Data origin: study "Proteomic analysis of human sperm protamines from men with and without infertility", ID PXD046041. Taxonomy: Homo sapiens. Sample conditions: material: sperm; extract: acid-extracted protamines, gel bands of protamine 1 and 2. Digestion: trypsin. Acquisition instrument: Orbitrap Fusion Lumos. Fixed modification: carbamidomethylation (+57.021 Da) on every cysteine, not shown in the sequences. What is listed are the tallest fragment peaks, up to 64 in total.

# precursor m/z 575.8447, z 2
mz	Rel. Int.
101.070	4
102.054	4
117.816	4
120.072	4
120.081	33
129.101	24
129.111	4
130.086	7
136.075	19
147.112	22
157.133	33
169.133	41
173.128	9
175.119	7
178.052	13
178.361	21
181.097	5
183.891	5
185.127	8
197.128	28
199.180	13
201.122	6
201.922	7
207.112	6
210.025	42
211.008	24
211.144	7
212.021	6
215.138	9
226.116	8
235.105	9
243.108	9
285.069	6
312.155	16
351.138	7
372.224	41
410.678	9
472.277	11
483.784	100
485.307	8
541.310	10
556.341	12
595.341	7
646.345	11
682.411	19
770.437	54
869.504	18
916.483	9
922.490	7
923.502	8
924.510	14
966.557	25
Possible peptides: {"AIPVDVALPQK": "99%"}
Modifications: none; Formula: C53H91N13O15; Monoisotopic mass: 1149.6758 Da; Intensity explained: 56%; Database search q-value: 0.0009; Protein: Testis-expressed protein 29 (TEX29, Q8N6K0); Location: 90-100; Stretches of unproven order: A1-I2, D5-V6, P9-Q10
Explained peaks: {"483.78": "y9 2+", "770.44": "y7", "372.22": "y3", "169.13": "internal-PV-CO", "157.13": "a2", "197.13": "internal-PV", "966.56": "y9", "129.10": "y1-H2O", "147.11": "y1", "869.50": "y8", "312.16": "internal-PVD", "556.34": "y5", "485.31": "y4", "226.12": "internal-PQ", "185.13": "b2", "130.09": "y1-NH3", "595.34": "b6", "211.14": "internal-IP", "101.07": "imm Q"}